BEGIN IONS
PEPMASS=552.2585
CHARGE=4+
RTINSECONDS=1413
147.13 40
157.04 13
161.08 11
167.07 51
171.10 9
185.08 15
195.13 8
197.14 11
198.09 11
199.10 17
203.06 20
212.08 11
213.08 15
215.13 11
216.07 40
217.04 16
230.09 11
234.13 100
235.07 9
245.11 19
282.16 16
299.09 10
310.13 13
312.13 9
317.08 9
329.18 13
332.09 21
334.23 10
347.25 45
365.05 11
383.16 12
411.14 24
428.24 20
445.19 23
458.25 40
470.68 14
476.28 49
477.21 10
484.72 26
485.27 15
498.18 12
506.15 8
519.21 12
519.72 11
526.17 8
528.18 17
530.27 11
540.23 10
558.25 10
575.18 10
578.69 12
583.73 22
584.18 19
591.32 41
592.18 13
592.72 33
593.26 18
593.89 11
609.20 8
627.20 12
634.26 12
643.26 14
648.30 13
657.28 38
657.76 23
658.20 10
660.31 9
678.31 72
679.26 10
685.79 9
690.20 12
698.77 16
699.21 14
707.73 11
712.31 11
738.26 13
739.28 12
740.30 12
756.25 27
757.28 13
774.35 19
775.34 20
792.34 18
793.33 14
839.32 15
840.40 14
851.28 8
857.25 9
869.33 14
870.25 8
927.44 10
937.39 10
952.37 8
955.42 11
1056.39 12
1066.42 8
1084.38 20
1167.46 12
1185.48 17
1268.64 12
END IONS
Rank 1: KTSQLTDH(cam)SEETNSDELSK, probability 0.65; or something else, probability 0.35
Neutral mass: 2205.005 Da
Interpreted peaks: y1 at 147.13, b2-NH3 at 213.08, b2 at 230.09, y2 at 234.13, y3-H2O at 329.18, y3 at 347.25, b4-NH3 at 428.24, b4 at 445.19, y4-H2O at 458.25, y4 at 476.28, y4 M+1 at 477.21, b8++ at 484.72, b9++ at 528.18, b5 at 558.25, y5 at 591.32, y5 M+1 at 592.18, b10++ at 592.72, b11++ at 657.28, y6-H2O at 660.31, y6 at 678.31, y6 M+1 at 679.26, b12++ or y12-H2O++ at 707.73, b7 or y13++ at 774.35, y7-NH3 at 775.34, y7 at 792.34

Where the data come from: The peptides result from digestion with trypsin. Precursors were fragmented using HCD. Expect fragment mass errors of up to 0.5 m/z.